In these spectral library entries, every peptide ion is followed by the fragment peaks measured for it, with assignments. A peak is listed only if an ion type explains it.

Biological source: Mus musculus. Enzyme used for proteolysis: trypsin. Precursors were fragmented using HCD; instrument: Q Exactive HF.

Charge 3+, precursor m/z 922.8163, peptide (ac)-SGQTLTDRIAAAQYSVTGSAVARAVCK
1518.75|0.133 [b14]
1411.74|0.205 [y14]
1355.69|0.362 [b13]
1259.16|0.154 [b25 2+]
1248.67|0.364 [y13]
1227.64|0.597 [b12]
1161.64|0.280 [y12]
1156.60|0.384 [b11]
1085.56|0.390 [b10]
1062.58|1.000 [y11]
1014.52|0.215 [b9]
961.53|0.679 [y10]
916.81|0.182 [parent-H2O 3+]
904.49|0.205 [y9]
901.44|0.133 [b8]
817.48|0.144 [y8]
759.88|0.200 [b14 2+]
746.44|0.172 [y7]
706.37|0.154 [y14 2+]
647.37|0.161 [y6]
624.84|0.136 [y13 2+]
614.32|0.255 [b12 2+]
581.33|0.125 [y12 2+]
578.80|0.322 [b11 2+]
543.28|0.339 [b10 2+]
531.79|0.240 [y11 2+]
511.25|0.150 [b5-H2O]
416.18|0.181 [b4]
250.12|0.191 [y2]
200.10|0.125 [AQ internal]
186.09|0.133 [GQ internal]
147.11|0.140 [y1]
136.08|0.313 [immonium Y]
101.07|0.240 [immonium Q]
Confidence in the match: firm, 99%

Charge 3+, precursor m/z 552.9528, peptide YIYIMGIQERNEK
1104.55|0.300 [y9]
973.50|0.269 [y8]
803.40|0.141 [y6]
690.85|0.271 [y11 2+]
609.32|0.171 [y10 2+]
487.26|0.114 [y8 2+]
277.15|0.323 [b2]
249.16|0.939 [a2]
147.11|0.263 [y1]
136.08|1.000 [immonium Y]
130.09|0.241 [y1-NH3]
129.10|0.273 [y1-H2O]
104.05|0.363 [immonium M]
102.06|0.135 [immonium E]
Confidence in the match: firm, 99%

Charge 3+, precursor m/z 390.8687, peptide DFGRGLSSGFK
528.29|0.156 [y10 2+]
525.27|0.203 [y5]
454.75|1.000 [y9 2+]
445.75|0.072 [y9-H2O 2+]
438.23|0.172 [y4]
351.20|0.114 [y3]
294.18|0.136 [y2]
235.11|0.922 [a2]
147.11|0.660 [y1]
130.09|0.436 [y1-NH3]
129.10|0.507 [y1-H2O]
120.08|0.974 [immonium F]
Confidence in the match: firm, 99%

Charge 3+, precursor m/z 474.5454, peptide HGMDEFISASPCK
717.27|0.465 [b6]
689.27|0.137 [a6]
592.28|0.606 [y6]
570.20|0.428 [b5]
441.15|0.156 [b4]
434.21|0.176 [y4]
347.17|0.386 [y3]
147.11|0.855 [y1]
130.09|0.737 [y1-NH3]
129.10|0.979 [y1-H2O]
120.08|1.000 [immonium F]
110.07|0.317 [immonium H]
102.06|0.234 [immonium E]
Confidence in the match: firm, 99%

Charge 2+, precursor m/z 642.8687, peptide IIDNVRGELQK
1138.62|0.591 [b10]
1110.62|0.139 [a10]
1058.56|0.960 [y9]
1041.54|0.296 [y9-NH3]
1010.56|0.536 [b9]
943.54|0.149 [y8]
897.48|0.496 [b8]
634.36|0.353 [parent-NH3 2+]
586.33|0.430 [y10 2+]
529.78|0.204 [y9 2+]
472.27|0.218 [y8 2+]
258.14|0.262 [y2-NH3]
257.16|0.144 [y2-H2O]
227.18|0.249 [b2]
199.18|1.000 [a2]
147.11|0.799 [y1]
130.09|0.390 [y1-NH3]
129.10|0.629 [y1-H2O]
102.05|0.121 [immonium E]
101.07|0.283 [immonium Q]
Confidence in the match: firm, 99%